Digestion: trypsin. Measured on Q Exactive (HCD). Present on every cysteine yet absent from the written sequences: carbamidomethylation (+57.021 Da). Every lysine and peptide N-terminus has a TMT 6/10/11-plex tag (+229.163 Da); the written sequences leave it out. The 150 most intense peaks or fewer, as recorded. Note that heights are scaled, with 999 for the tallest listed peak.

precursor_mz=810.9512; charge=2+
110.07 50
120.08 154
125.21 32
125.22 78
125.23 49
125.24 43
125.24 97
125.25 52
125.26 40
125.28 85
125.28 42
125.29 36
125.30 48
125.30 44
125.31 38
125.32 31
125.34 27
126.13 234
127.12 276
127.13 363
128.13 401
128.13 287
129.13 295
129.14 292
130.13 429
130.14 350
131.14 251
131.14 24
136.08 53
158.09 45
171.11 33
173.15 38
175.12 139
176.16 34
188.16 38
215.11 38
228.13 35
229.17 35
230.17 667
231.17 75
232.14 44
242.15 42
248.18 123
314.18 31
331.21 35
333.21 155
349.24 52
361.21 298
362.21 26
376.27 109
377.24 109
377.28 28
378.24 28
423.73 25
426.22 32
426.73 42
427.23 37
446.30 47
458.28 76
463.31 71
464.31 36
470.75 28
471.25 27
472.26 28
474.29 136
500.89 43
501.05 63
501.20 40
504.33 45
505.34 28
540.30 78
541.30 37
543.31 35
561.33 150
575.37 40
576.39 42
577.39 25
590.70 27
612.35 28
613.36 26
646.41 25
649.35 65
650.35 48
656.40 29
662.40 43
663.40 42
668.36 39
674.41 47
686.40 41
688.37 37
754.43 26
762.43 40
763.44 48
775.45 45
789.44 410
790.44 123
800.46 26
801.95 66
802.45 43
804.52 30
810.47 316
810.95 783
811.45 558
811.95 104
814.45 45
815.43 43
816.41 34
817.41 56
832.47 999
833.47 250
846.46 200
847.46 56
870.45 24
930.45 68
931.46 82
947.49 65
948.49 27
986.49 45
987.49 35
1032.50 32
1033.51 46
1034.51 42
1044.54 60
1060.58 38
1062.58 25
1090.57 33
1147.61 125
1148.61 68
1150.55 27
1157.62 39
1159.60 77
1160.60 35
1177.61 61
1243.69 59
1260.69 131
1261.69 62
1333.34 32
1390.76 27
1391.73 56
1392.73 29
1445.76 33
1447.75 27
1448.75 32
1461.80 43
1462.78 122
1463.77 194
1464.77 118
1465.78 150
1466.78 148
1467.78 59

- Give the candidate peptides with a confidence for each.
  MLSLN(+0.98)GPFSIVGR (99%)

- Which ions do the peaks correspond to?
  120.08 Imm-F, 126.13 reporter, 127.12 reporter, 127.13 reporter, 128.13 reporter, 128.13 reporter, 129.13 reporter, 129.14 reporter, 130.13 reporter, 130.14 reporter, 131.14 reporter, 131.14 reporter, 158.09 y1-NH3+, 175.12 y1+, 215.11 y2-NH3+, 230.17 cleaved tag, 231.17 cleaved tag isotope, 232.14 y2+, 314.18 y3-NH3+, 331.21 y3+, 333.21 a1+, 361.21 b1+, 362.21 b1+ isotope, 446.30 a2+, 474.29 b2+, 543.31 b3-H2O+, 561.33 b3+, 646.41 a4+, 656.40 b4-H2O+, 674.41 b4+, 775.45 y7+, 789.44 b5+, 790.44 b5+ isotope, 801.95 precursor-H2O++, 802.45 precursor-H2O++ isotope, 810.95 precursor++, 811.45 precursor++ isotope, 811.95 precursor++ 2nd isotope, 814.45 y8-H2O+, 815.43 y8-NH3+, 832.47 y8+, 833.47 y8+ isotope, 846.46 b6+, 847.46 b6+ isotope, 947.49 y9+, 948.49 y9+ isotope, 1060.58 y10+, 1062.58 a8+, 1090.57 b8+, 1147.61 y11+, 1148.61 y11+ isotope, 1159.60 b9-H2O+, 1160.60 b9-H2O+ isotope, 1177.61 b9+, 1260.69 y12+, 1261.69 y12+ isotope

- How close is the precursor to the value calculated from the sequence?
  Taking 810.9527 as the calculated m/z, the error equals -1.8 ppm.